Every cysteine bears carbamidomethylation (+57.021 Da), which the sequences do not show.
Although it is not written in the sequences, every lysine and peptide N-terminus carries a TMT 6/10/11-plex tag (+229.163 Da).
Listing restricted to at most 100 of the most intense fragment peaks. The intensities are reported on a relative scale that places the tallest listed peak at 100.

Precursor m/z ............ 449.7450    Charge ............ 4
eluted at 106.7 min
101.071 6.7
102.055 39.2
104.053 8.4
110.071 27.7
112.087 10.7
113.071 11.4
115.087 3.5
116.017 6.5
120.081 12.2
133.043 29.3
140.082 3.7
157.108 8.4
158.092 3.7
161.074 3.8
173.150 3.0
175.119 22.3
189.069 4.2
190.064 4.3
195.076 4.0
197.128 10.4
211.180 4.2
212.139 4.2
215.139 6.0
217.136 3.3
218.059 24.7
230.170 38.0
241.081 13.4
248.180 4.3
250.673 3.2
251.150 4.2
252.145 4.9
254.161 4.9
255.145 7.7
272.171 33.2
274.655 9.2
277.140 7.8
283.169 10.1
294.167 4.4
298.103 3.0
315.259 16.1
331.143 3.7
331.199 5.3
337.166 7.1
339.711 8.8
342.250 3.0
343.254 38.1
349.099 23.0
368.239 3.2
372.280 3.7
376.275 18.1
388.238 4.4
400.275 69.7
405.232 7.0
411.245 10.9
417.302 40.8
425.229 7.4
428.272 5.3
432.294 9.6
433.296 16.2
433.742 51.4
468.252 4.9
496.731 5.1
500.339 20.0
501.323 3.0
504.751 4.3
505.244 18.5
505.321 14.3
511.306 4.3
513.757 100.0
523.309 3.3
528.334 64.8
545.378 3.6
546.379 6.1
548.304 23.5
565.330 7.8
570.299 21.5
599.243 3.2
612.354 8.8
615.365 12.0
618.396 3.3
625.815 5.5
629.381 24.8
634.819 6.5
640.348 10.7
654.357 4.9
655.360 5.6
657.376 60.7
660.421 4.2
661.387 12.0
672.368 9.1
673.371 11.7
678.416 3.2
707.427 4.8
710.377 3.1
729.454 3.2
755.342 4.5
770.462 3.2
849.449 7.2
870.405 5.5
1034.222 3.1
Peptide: LGQELCGMLHRPR (confidence 0.99)
Modified residues: only the fixed ones; From protein: Protein flightless-1 homolog (Flii, Q9JJ28); Location: 803-815; Order not shown by the fragments: none
Interpreted peaks: 101.071 = immonium Q, 102.055 = immonium E, 104.053 = immonium M, 110.071 = immonium H, 112.087 = immonium R-NH3, 133.043 = immonium C(cam), 157.108 = y_1-H2O, 158.092 = y_1-NH3, 161.074 = int(GM-CO), 175.119 = y_1, 189.069 = int(GM), 190.064 = int(CG-CO), 218.059 = int(CG), 230.170 = cleaved tag, 251.150 = int(LH), 254.161 = y_2-H2O, 255.145 = y_2-NH3, 272.171 = y_2, 274.655 = y_4-NH3^2, 283.169 = y_4^2, 294.167 = int(HR), 315.259 = a_1, 331.143 = int(LCG), 331.199 = y_5-NH3^2, 339.711 = y_5^2, 343.254 = b_1, 349.099 = int(CGM), 372.280 = a_2, 400.275 = b_2, 405.232 = y_6^2, 411.245 = y_3-NH3, 425.229 = y_7-NH3^2, 428.272 = y_3, 433.742 = y_7^2, 500.339 = a_3, 505.244 = y_8-NH3^2, 511.306 = b_3-NH3, 513.757 = y_8^2, 528.334 = b_3, 548.304 = y_4-NH3, 565.330 = y_4, 570.299 = y_9^2, 625.815 = y_10-H2O^2, 629.381 = a_4, 634.819 = y_10^2, 640.348 = b_4-NH3, 657.376 = b_4, 661.387 = y_5-NH3, 678.416 = y_5, 770.462 = b_5, 849.449 = y_7-NH3

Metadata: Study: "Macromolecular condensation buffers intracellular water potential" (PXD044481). The sample was taken from Mus musculus. Sample conditions: material: primary lung fibroblasts; tmt channels: control, hypoosmotic, hyperosmotic, low temperature, high temperature (duplicates) mixed in one run. Proteins were subjected to digestion with trypsin. Tandem mass spectra were obtained on Q Exactive by means of HCD fragmentation.